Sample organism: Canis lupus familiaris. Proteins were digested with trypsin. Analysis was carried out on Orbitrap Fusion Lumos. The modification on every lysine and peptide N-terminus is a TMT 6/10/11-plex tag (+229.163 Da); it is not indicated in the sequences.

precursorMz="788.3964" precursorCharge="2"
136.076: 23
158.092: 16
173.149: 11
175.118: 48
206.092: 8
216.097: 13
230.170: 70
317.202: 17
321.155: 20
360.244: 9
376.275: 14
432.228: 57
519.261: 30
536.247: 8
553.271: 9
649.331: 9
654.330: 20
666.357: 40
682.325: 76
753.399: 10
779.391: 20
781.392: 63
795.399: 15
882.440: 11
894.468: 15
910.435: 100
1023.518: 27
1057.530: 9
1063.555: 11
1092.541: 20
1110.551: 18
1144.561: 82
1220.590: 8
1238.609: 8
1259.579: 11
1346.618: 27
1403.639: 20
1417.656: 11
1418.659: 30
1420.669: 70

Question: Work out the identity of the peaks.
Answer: 910.435 b6 | 1144.561 y9 | 682.325 b4 | 230.170 whole tag | 781.392 b5 | 432.228 b2 | 175.118 y1 | 666.357 y5 | 519.261 b3 | 1023.518 b7 | 136.076 Imm-Y | 779.391 prec-18^2+ | 1092.541 b8-18 | 654.330 a4 | 321.155 y2-17 | 1110.551 b8 | 317.202 b1 | 158.092 y1-17 | 795.399 y6 | 894.468 y7 | 216.097 int SQ | 882.440 a6 | 1259.579 y10 | 753.399 a5 | 649.331 y5-17 | 1057.530 y8 | 553.271 y4 | 536.247 y4-17 | 1220.590 b9-18 | 1238.609 b9

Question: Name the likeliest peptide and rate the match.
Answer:
#1 SDSYVELSQYR	99%

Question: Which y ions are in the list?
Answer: y1, y4, y5, y6, y7, y8, y9 and y10.